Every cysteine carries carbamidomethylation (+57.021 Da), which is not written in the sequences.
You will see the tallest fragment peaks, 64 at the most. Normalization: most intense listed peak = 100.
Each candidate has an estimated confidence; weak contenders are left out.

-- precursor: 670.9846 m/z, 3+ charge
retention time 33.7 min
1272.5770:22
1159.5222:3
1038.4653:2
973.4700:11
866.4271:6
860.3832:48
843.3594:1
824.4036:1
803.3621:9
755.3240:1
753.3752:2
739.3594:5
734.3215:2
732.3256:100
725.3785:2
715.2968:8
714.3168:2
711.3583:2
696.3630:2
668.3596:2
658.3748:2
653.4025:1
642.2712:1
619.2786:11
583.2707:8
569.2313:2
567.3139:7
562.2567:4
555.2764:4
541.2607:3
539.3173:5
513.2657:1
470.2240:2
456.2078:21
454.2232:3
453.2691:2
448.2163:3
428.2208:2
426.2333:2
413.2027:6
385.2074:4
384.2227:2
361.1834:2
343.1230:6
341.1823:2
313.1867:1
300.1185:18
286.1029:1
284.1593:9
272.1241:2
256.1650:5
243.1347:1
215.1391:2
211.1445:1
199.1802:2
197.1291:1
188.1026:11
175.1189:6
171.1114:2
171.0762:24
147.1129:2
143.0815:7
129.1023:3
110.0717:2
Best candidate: GDP(ox)GLP(ox)GLP(ox)GEIGAP(ox)GNSGER
Confidence in the match: moderate, 70%
Alternatives: none of these - very low, 30%
Observed mass: 2009.932 Da
Ion assignments: int. P(ox)G-CO 143.0815; int. P(ox)G 171.0762; int. GL 171.1114; y1 175.1189; int. EI-CO 215.1391; int. EI 243.1347; int. P(ox)GL 284.1593; b3 286.1029; int. P(ox)GE 300.1185; int. GLP(ox)G 341.1823; b4 343.1230; y3 361.1834; int. LP(ox)GE 413.2027; y4 448.2163; b5 456.2078; int. P(ox)GEIG 470.2240; int. P(ox)GEIGA 541.2607; y5 562.2567; int. P(ox)GLP(ox)GL 567.3139; int. P(ox)GLP(ox)GE 583.2707; y6 619.2786; y7-H2O 714.3168; y7-NH3 715.2968; y7 732.3256; b8 739.3594; y8 803.3621; y9-NH3 843.3594; y9 860.3832; y10 973.4700; b11 1038.4653; y12 1159.5222; y13 1272.5770

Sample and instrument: The material is from Apis mellifera. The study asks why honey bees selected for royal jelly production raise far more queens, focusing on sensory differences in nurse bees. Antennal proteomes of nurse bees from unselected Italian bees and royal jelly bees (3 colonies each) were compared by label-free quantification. Proteins were digested with trypsin. Note that the instrument was Q Exactive.